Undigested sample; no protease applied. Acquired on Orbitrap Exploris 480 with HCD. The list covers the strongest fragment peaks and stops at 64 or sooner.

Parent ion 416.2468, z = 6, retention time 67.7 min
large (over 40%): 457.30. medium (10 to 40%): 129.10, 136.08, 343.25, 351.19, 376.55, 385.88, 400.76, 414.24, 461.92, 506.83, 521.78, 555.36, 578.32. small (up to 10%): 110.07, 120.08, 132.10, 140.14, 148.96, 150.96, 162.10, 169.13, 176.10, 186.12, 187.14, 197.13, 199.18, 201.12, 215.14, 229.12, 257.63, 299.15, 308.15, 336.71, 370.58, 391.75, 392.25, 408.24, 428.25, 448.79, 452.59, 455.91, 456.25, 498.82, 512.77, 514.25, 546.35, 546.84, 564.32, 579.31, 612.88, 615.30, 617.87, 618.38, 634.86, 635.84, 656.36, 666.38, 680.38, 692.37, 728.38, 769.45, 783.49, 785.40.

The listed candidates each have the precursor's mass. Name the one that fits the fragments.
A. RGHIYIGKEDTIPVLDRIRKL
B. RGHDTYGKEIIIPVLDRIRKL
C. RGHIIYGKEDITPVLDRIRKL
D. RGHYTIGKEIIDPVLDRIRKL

D; RGHYTIGKEIIDPVLDRIRKL.

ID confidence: very strong, 99%
Fragment ions: 110.07: imm H | 132.10: y1 | 136.08: imm Y | 169.13: PV-28 internal | 176.10: b3^2 | 186.12: GK internal | 187.14: TI-28 internal | 197.13: PV internal | 201.12: ID-28 internal | 215.14: TI internal | 229.12: ID internal | 257.63: b4^2 | 299.15: b5-18^2 | 308.15: b5^2 | 343.25: y5^2 | 351.19: b3 | 370.58: y9^3 | 385.88: b10^3 | 391.75: y6-18^2 | 392.25: y6-17^2 | 400.76: y6^2 | 428.25: IGKE internal | 448.79: y7-17^2 | 457.30: y7^2 | 461.92: b12^3 | 506.83: y8^2 | 512.77: b9-18^2 | 514.25: b4 | 521.78: b9^2 | 546.35: y9-18^2 | 546.84: y9-17^2 | 555.36: y9^2 | 578.32: b10^2 | 612.88: y10^2 | 615.30: b5 | 634.86: b11^2 | 692.37: b12^2 | 728.38: b6 | 783.49: y6-17 | 785.40: b7